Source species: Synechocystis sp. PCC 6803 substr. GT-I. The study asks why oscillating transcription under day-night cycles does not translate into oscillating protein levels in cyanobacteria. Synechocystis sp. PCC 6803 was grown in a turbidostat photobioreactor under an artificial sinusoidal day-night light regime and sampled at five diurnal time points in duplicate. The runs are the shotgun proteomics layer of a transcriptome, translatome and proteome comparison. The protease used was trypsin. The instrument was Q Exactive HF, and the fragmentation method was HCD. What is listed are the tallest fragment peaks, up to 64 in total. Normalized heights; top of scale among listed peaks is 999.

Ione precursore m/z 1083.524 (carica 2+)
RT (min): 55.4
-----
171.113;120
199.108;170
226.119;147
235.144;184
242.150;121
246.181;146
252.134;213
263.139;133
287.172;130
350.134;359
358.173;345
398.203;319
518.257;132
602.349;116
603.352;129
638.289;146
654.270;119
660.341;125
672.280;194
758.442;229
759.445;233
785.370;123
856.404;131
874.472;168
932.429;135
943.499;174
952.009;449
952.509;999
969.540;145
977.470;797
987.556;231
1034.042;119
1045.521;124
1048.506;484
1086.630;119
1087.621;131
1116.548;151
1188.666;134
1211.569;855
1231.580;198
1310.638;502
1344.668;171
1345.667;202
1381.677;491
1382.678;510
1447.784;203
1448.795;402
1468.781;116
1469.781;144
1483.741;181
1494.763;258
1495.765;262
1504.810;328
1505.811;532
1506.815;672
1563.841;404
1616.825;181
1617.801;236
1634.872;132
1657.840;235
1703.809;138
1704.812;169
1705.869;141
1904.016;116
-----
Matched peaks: 242.150 internal GAL, 350.134 internal GYE, 638.289 y6, 654.270 b7-H2O, 672.280 b7, 785.370 b8, 856.404 b9, 977.470 y9, 1048.506 y10, 1211.569 y11, 1310.638 y12, 1381.677 y13, 1382.678 b14-NH3, 1494.763 y14, 1495.765 y14 isotope
Possible identities:
1) ALEN[Deamidated]DGALAVYAPLEGGYEGR	85%
Mods: deamidation on N4 | Elemental formula: C95H144N24O34 | Matched intensity: 33% | Backbone bonds with an ion: 7 of 20 | From protein: NAD(P)H-quinone oxidoreductase subunit N (ndhN, P74069) | Protein positions: 16-36 | Precursor neutral mass: 2165.033 Da | Residues the ladder does not order: A1-A7, P13-E15, G16-R21